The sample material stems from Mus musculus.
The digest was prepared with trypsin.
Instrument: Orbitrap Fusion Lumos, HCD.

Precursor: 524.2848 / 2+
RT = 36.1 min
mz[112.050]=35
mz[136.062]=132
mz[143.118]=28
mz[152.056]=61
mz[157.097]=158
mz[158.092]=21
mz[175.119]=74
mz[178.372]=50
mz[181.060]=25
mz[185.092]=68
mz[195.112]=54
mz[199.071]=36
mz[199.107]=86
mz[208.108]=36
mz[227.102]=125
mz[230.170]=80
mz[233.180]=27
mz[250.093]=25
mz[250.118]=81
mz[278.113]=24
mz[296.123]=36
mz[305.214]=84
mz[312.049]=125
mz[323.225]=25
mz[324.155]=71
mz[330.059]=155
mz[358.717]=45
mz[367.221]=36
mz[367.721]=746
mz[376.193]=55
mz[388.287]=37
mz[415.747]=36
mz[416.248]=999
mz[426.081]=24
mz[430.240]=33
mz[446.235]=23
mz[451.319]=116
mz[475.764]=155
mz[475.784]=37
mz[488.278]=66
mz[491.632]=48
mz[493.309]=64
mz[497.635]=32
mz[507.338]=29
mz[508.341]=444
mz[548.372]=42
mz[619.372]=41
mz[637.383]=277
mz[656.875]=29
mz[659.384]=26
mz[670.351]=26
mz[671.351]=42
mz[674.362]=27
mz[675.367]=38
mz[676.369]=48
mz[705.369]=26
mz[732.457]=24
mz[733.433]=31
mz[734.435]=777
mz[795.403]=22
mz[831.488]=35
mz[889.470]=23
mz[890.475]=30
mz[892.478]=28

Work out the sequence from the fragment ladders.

Given a precursor m/z of 524.2848 and a charge of 2+, the neutral mass equals 1046.555 Da.

y-ion ladder, read starting at the C-terminus, from H2O plus a proton (19.018):
y1 451.319: +432.301 = K(+304.21)
y2 508.341: +57.022 = G
y3 637.383: +129.042 = E
y4 734.435: +97.052 = P
y5 831.488: +97.053 = P
Final y -> MH+: 216.07 = a gap (could be D + T, or E + S, in either order)

The steps fix (216.07 Da)PPEGK[TMTpro], where a mass stands for residues that they leave open.

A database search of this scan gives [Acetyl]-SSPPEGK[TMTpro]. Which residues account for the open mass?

- [Acetyl]-SS: calculated 216.075, observed 216.07
The whole peptide comes to 1046.557 Da, against 1046.555 measured.

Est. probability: 0.99
Fragment ions:
* 451.32 = y1
* 508.34 = y2
* 637.38 = y3
* 734.44 = y4
* 367.72 = y4++
* 831.49 = y5
* 416.25 = y5++
* 619.37 = y3-H2O
* 358.72 = y4-H2O++
* 199.07 = b2-H2O
* 296.12 = b3-H2O
* 157.10 = internal SP-CO
* 185.09 = internal SP
* 195.11 = internal PP
* 199.11 = internal PE-CO
* 227.10 = internal PE
* 324.16 = internal PPE
* 305.21 = intact tag